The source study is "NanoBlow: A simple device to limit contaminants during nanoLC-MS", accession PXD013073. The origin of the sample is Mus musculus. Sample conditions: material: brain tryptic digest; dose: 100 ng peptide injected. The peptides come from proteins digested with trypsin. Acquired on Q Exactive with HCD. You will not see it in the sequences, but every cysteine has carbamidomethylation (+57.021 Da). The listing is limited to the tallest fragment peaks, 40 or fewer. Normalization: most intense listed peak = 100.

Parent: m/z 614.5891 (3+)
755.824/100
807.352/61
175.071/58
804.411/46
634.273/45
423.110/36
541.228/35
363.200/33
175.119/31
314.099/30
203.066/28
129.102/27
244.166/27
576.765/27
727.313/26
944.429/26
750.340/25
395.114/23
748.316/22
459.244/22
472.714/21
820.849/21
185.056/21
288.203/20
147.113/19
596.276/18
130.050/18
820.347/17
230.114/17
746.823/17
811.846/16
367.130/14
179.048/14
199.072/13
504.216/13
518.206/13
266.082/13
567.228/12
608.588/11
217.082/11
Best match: DSEGWDHAHGGGTGDTSR (prob. 99%)
Calculated mass: 1840.7361 Da | Intensity explained: 63% | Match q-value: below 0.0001 | Protein match: Rabphilin-3A (Rph3a, P47708) | Residues: 244-261 | Observed mass: 1840.745 Da | Order taken from the database: D1-S2, H7-A8, G11-D15, T16-S17
Fragment ions:
755.824/100 [y15^2+]
807.352/61 [y9]
175.071/58 [a2]
804.411/46 [unknown]
634.273/45 [y13^2+]
423.110/36 [unknown]
541.228/35 [unknown]
363.200/33 [y3]
175.119/31 [y1]
314.099/30 [b3-H2O]
203.066/28 [b2]
129.102/27 [unknown]
244.166/27 [unknown]
576.765/27 [y12^2+]
727.313/26 [y14^2+]
944.429/26 [y10]
750.340/25 [y8]
395.114/23 [unknown]
748.316/22 [unknown]
459.244/22 [unknown]
472.714/21 [y10^2+]
820.849/21 [y16^2+ isotope]
185.056/21 [b2-H2O]
288.203/20 [unknown]
147.113/19 [unknown]
596.276/18 [unknown]
130.050/18 [unknown]
820.347/17 [y16^2+]
230.114/17 [unknown]
746.823/17 [y15-H2O^2+]
811.846/16 [y16-NH3^2+]
367.130/14 [unknown]
179.048/14 [unknown]
199.072/13 [int. SE-H2O]
504.216/13 [y15^3+]
518.206/13 [b9^2+]
266.082/13 [unknown]
567.228/12 [unknown]
608.588/11 [precursor-H2O^3+]
217.082/11 [int. SE]